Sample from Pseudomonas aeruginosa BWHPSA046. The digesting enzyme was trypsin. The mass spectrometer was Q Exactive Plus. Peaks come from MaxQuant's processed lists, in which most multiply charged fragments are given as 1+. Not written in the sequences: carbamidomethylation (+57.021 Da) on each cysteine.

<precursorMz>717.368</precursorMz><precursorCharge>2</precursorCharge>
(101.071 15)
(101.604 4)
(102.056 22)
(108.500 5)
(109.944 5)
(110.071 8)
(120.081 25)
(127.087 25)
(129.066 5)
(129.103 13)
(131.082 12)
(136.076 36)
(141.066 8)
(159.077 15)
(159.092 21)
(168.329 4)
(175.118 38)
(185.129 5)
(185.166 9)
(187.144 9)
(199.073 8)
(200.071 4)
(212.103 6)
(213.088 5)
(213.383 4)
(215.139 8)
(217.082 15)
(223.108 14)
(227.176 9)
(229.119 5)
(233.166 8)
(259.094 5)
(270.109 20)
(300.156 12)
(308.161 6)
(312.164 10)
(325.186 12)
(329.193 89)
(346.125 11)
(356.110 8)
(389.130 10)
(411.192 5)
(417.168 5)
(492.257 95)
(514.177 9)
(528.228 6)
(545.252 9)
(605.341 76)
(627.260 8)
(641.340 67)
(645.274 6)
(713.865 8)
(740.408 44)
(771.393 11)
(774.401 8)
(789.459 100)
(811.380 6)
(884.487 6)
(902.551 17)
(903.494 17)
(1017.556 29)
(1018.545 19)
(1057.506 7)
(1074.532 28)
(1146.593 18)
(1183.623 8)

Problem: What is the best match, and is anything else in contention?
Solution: ASEEDLALLYPGR
Match confidence: 99%
Close rivals: none

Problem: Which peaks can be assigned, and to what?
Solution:
789.459  y7+
492.257  y4+
329.193  y3+
605.341  y5+
175.118  y1+
136.076  imm(Y)
1017.556  y9+
102.056  imm(E)
270.109  b3-H2O+
1146.593  y10+
902.551  y8+
217.082  internal SE
159.077  b2+
300.156  internal DLA
131.082  a2+
346.125  internal SEE
312.164  y3-NH3+
514.177  b5-H2O+
227.176  internal LL
627.260  b6-H2O+
141.066  b2-H2O+
199.073  internal SE-H2O
645.274  b6+
811.380  b8-H2O+
259.094  internal EE
417.168  b4+
229.119  internal DL
185.129  internal LA

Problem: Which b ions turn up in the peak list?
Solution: b2, b4 and b6.

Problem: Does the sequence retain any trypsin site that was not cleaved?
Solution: None were missed.

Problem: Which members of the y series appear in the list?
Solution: y1, y3, y4, y5, y7, y8, y9 and y10.

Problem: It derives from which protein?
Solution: Carbohydrate kinase (frlD, A0A0F6UD92), residues 188 to 200 (not unique: other genes encoding it, 4).